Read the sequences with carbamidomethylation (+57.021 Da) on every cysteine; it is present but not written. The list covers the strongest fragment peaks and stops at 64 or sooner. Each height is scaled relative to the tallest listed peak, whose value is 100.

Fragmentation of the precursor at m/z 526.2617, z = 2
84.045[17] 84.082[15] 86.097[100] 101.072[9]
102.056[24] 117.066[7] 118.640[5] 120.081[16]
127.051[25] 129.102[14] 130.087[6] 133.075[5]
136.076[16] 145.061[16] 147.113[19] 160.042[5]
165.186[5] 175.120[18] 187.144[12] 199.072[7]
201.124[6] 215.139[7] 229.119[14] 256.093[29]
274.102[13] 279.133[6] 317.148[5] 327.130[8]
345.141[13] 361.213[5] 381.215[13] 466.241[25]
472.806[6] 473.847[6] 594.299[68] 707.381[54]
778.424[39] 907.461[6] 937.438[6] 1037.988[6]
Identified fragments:
y_1 +R: 175.12
y_3 +YQ: 466.24
y_4 +Q: 594.30
y_5 +I: 707.38
y_6 +A: 778.42
y_7 +E: 907.46
b_2 +GS: 145.06
b_3 +E: 274.10
b_4 +A: 345.14
b_2-H2O: 127.05
b_3-H2O: 256.09
b_4-H2O: 327.13
a_2: 117.07
a_4: 317.15
immonium E-H2O: 84.05
immonium L/I: 86.10
immonium Q: 101.07
immonium E: 102.06
immonium Y: 136.08
Ranked matches:
* GSEAIQYQR, probability 0.99
Modified residues: none; Molecular formula: C44H70N14O16; Calculated mass: 1050.5094 Da; Precursor mass error: -0.5 ppm; Intensity explained: 73%; Taxon: Flavobacterium johnsoniae; Stretches of unproven order: G1-S2, Y7-Q8

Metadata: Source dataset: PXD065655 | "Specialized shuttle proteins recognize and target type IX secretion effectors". Sample source (organism): Flavobacterium johnsoniae. Conditions of this sample: strain: CJ1827 (streptomycin-resistant derivative of ATCC 17061); material: cell lysate; medium: Casitone Yeast Extract (CYE); extract: anti-GFP co-immunoprecipitation after DSSO cross-linking. Protein cleavage by trypsin. The data come from Q Exactive Plus. Where isotope peaks gave a fragment's charge, it was converted to its singly charged m/z.